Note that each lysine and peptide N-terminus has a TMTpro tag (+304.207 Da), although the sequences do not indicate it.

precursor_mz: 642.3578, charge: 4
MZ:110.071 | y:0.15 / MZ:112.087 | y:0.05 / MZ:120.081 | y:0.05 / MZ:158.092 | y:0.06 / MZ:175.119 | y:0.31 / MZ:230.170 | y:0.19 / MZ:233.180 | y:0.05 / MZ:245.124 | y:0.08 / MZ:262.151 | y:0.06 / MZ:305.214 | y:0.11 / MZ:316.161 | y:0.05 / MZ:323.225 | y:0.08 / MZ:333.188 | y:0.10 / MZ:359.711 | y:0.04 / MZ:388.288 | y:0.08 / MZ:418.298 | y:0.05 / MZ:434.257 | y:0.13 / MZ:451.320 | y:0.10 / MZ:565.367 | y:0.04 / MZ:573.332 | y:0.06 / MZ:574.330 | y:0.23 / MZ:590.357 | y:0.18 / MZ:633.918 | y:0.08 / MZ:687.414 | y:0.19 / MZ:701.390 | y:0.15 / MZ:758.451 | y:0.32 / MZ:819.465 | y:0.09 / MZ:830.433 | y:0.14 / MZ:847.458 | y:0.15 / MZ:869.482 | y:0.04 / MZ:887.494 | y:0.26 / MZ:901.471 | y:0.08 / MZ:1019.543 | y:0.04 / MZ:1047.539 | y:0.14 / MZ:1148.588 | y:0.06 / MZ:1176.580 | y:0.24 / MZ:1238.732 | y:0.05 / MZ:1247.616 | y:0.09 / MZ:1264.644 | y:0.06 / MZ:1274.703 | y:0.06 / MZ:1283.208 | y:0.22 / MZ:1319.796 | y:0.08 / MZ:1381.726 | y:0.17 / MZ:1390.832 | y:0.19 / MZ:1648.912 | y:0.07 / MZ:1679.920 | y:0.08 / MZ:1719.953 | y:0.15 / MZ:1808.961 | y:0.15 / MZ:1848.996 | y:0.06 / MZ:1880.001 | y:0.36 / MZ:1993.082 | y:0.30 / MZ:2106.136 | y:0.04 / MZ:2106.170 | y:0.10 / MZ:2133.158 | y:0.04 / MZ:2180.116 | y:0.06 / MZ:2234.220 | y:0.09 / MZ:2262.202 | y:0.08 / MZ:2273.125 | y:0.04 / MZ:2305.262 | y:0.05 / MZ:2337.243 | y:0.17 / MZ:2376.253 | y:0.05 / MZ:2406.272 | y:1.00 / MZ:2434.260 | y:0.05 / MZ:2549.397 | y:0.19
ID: ERQEAEEAKEALLQASR
How sure: almost certain, 99%
Mods: only the fixed ones | Backbone bonds with an ion: 16 of 16 | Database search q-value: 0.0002 | Protein's organism: Mus musculus | Precursor neutral mass: 2565.402 Da
Annotation:
m/z 112.09: imm. R-NH3
m/z 158.09: y1-NH3
m/z 175.12: y1
m/z 245.12: y2-NH3
m/z 262.15: y2
m/z 305.21: tag ion
m/z 316.16: y3-NH3
m/z 333.19: y3
m/z 359.71: b3²⁺
m/z 434.26: b1
m/z 573.33: b2-NH3
m/z 574.33: y5
m/z 590.36: b2
m/z 687.41: y6
m/z 701.39: b3-NH3
m/z 758.45: y7
m/z 819.47: a4
m/z 830.43: b4-NH3
m/z 847.46: b4
m/z 869.48: y8-H2O
m/z 887.49: y8
m/z 901.47: b5-NH3
m/z 1019.54: a6
m/z 1047.54: b6
m/z 1148.59: a7
m/z 1176.58: b7
m/z 1247.62: b8
m/z 1319.80: y9
m/z 1390.83: y10
m/z 1648.91: y12
m/z 1679.92: b9
m/z 1719.95: y13
m/z 1808.96: b10
m/z 1849.00: y14
m/z 1880.00: b11
m/z 1993.08: b12
m/z 2106.17: b13
m/z 2133.16: y16
m/z 2234.22: b14
m/z 2305.26: b15

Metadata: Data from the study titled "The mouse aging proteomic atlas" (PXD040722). The material is from Mus musculus. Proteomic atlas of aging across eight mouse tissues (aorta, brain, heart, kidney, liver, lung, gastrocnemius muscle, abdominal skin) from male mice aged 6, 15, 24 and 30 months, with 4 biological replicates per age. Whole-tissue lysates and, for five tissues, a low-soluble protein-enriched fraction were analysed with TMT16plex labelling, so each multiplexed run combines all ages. Sample details: strain: C57BL/6J; genotype: wild type; mixed in run: ages 6, 15, 24 and 30 months. The sample was digested using trypsin. Note that the instrument was Orbitrap Fusion Lumos.